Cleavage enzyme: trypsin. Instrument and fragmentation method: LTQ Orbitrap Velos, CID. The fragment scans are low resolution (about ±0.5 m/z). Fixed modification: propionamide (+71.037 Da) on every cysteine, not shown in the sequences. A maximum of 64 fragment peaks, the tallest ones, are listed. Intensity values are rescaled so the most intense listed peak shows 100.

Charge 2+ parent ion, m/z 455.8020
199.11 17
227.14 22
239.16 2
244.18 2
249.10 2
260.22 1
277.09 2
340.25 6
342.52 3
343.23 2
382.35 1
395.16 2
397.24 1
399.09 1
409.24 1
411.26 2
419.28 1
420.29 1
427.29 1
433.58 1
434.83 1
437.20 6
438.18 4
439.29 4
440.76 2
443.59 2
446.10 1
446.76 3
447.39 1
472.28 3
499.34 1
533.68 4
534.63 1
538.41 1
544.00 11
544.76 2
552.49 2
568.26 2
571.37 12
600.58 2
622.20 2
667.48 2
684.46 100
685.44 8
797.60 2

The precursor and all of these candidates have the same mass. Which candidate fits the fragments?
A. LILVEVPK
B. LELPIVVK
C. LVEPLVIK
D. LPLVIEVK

Answer: A
Matching b and y ions: 13 for A, 2 for B, 7 for C and 3 for D.

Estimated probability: 99%
What each peak is: 684.46 y(6)+, 227.14 b(2)+, 199.11 a(2)+, 571.37 y(5)+, 685.44 y(6)+ iso1, 340.25 b(3)+, 439.29 b(4)+, 472.28 y(4)+, 446.76 prec-H2O++, 667.48 b(6)+, 343.23 y(3)+